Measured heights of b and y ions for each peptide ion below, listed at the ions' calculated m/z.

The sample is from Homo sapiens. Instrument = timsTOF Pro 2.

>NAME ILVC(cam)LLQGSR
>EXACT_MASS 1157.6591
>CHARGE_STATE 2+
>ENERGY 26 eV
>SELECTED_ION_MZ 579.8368
m/z	Abund	Ion
227.175	288	b2
319.172	320	y3
326.244	65	b3
447.231	468	y4
486.274	175	b4
560.315	308	y5
599.359	178	b5
673.399	400	y6
712.443	279	b6
833.430	999	y7
840.501	220	b7
932.498	603	y8
984.555	216	b9
1045.582	232	y9
$$$$

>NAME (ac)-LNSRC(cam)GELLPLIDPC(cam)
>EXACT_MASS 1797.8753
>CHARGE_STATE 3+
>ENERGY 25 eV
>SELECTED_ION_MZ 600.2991
m/z	Abund	Ion
430.190	532	b7 2+
486.732	875	b8 2+
591.800	561	b10 2+
617.296	390	y5
721.860	583	y12 2+
765.376	204	y13 2+
827.433	999	y7
859.373	747	b7
940.517	230	y8
972.457	339	b8
$$$$

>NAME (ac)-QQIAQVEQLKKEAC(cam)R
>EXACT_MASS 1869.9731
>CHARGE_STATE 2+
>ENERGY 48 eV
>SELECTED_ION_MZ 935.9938
m/z	Abund	Ion
483.256	555	b4
611.315	768	b5
710.383	999	b6
791.419	225	y6
839.426	527	b7
904.503	445	y7
1032.562	368	y8
1161.604	450	y9
1260.673	198	y10
1388.731	428	y11
$$$$

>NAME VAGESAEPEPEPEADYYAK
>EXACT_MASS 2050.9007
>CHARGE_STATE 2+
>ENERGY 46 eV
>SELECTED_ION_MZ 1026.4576
m/z	Abund	Ion
357.177	999	b4
381.213	215	y3
444.209	405	b5
515.246	577	b6
644.289	607	b7
659.304	155	y5
741.341	306	b8
870.384	396	b9
956.436	194	y8
967.437	353	b10
1096.479	327	b11
1182.531	310	y10
1311.574	108	y11
1408.627	340	y12
1537.669	271	y13
1608.706	250	y14
$$$$

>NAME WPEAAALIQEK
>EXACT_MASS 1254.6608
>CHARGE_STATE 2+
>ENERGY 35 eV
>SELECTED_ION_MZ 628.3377
m/z	Abund	Ion
404.214	917	y3
413.182	455	b3
484.219	923	b4
517.298	999	y4
626.293	392	b6
630.382	506	y5
701.419	424	y6
739.377	487	b7
772.456	386	y7
843.493	569	y8
972.536	645	y9
1069.589	790	y10
$$$$

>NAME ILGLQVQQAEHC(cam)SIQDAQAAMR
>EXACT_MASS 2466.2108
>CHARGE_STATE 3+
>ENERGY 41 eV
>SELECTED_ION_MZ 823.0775
m/z	Abund	Ion
284.197	711	b3
377.197	281	y3
525.340	471	b5
647.329	549	y6
752.466	310	b7
762.356	155	y7
858.383	450	y15 2+
880.525	598	b8
890.415	549	y8
922.412	985	y16 2+
971.947	999	y17 2+
1003.499	781	y9
1035.976	626	y18 2+
1092.518	647	y19 2+
1121.029	633	y20 2+
$$$$

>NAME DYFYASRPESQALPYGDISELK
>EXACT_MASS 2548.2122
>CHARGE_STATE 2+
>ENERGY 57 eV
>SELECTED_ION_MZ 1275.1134
m/z	Abund	Ion
260.197	815	y2
589.356	507	y5
761.404	607	y7
903.400	699	b7
1021.520	392	y9
1216.527	999	b10
1344.585	461	b11
$$$$

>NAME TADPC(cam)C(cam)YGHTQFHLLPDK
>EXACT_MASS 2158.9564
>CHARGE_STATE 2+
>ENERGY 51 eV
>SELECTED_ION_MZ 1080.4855
m/z	Abund	Ion
359.193	978	y3
472.277	620	y4
585.361	694	y5
705.233	599	b6
722.420	925	y6
868.296	999	b7
869.488	778	y7
997.547	967	y8
1062.377	610	b9
1098.594	799	y9
1291.483	252	b11
1292.675	505	y11
1438.551	610	b12
$$$$

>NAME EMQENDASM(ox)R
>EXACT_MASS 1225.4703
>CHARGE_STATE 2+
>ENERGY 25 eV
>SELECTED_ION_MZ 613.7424
m/z	Abund	Ion
409.186	872	y3
595.250	783	y5
709.293	725	y6
838.336	999	y7
966.395	568	y8
$$$$

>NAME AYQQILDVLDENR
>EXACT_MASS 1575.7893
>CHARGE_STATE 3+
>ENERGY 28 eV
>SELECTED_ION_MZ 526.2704
m/z	Abund	Ion
363.166	675	b3
533.231	616	y4
604.309	459	b5
646.315	821	y5
717.393	707	b6
745.384	49	y6
860.411	999	y7
$$$$